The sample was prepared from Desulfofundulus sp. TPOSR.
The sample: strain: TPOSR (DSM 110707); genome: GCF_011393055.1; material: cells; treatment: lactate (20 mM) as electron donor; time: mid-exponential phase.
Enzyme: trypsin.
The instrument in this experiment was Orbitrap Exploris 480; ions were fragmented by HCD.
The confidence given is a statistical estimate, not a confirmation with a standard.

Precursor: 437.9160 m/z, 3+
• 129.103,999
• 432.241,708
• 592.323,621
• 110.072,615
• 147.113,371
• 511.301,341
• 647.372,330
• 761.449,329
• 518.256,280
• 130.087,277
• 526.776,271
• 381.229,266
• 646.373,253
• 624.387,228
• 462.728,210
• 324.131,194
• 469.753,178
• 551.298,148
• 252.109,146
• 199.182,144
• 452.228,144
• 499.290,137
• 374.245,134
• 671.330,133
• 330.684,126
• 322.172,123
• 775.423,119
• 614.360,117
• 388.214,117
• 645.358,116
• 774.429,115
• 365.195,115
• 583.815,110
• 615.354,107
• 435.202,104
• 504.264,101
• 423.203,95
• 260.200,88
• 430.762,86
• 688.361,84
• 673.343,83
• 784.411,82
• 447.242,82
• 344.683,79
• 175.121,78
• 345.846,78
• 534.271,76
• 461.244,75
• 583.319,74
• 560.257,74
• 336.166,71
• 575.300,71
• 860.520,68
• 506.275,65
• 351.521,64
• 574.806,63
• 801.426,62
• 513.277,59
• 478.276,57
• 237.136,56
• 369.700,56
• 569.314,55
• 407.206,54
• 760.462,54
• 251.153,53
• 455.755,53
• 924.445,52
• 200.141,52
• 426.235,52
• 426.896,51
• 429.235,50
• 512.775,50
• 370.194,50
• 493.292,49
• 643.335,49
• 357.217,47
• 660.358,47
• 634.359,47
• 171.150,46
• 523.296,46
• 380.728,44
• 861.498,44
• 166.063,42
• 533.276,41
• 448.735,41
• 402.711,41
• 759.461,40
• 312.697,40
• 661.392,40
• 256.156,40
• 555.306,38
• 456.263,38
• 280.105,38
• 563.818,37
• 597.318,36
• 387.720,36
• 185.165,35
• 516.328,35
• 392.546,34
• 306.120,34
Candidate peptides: {"KGEHVHIHNLK": "confident"}
Calculated mass: 1310.7208 Da | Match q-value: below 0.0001 | Protein match: (2R)-sulfolactate sulfo-lyase subunit alpha (SAMN02745219_00776, A0A1M6CVQ7) | Neutral mass: 1310.726 Da
Labelled peaks: y(1) = 147.113, y(2) = 260.200, y(3) = 374.245, y(4) = 511.301, y(4)++ = 256.156, y(5) = 624.387, y(5)++ = 312.697, y(6) = 761.449, y(6)++ = 381.229, y(7) = 860.520, y(7)++ = 430.762, y(8)++ = 499.290, y(9)++ = 563.818, y(10)++ = 592.323, b(4) = 452.228, b(5) = 551.298, b(6) = 688.361, b(6)++ = 344.683, b(8)++ = 469.753, b(9)++ = 526.776, b(10)++ = 583.319, y(1)-H2O = 129.103, y(1)-NH3 = 130.087, y(3)-NH3 = 357.217, y(4)-H2O = 493.292, y(9)-NH3++ = 555.306, y(10)-NH3++ = 583.815, b(4)-NH3 = 435.202, b(5)-H2O = 533.276, b(5)-NH3 = 534.271, b(6)-NH3 = 671.330, b(6)-NH3++ = 336.166, b(7)-NH3 = 784.411, b(8)-NH3++ = 461.244, b(9)-NH3++ = 518.256, b(10)-NH3++ = 574.806, a(6) = 660.358, precursor-NH3+++ = 432.241, int HV = 237.136, int HI = 251.153, int HN = 252.109, int GEH-H2O = 306.120, int GEH = 324.131, int IHN = 365.195, int HIH = 388.214, int GEHV = 423.203, immonium H = 110.072